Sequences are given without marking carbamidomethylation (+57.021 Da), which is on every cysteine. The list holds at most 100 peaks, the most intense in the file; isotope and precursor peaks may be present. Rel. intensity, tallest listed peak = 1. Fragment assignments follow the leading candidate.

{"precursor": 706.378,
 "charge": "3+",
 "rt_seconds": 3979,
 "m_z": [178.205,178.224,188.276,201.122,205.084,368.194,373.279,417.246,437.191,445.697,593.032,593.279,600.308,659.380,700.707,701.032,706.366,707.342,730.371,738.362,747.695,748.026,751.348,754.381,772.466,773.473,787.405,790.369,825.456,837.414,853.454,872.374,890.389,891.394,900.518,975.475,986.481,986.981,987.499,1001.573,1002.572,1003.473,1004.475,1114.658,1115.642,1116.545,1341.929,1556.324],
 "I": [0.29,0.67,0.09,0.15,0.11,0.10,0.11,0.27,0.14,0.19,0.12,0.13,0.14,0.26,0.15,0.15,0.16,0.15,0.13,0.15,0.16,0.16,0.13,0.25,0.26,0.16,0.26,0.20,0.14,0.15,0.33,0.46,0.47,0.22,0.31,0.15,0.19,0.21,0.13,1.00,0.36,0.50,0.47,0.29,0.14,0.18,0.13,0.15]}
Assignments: 417.246 (y3+); 437.191 (b8-NH3++); 445.697 (b8++); 600.308 (b11-H2O++); 659.380 (y4+); 700.707 (parent-NH3+++); 772.466 (y5+); 773.473 (y5+ isotope); 872.374 (b8-H2O+); 890.389 (b8+); 891.394 (b8+ isotope); 900.518 (y6+); 975.475 (a9+); 1001.573 (y7+); 1002.572 (y7+ isotope); 1003.473 (b9+); 1004.475 (b9+ isotope); 1114.658 (y8+); 1116.545 (b10+)
Peptide matches:
1) SRDEETATIITQLK(gg)LER - 90%
Modifications: a diglycine remnant of ubiquitin on K14; Elemental formula: C88H153N27O33; Matched intensity: 53%; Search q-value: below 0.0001; Protein: Centrosomal protein of 128 kDa (CEP128, Q6ZU80); Protein positions: 674-690; Precursor neutral mass: 2116.112 Da; Residues the ladder does not order: S1-T8, L15-R17

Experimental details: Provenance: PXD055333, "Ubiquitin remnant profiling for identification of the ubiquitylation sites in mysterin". Sample source (organism): Homo sapiens. The protease here was trypsin. Instrument: Orbitrap Fusion Lumos (fragmentation by HCD).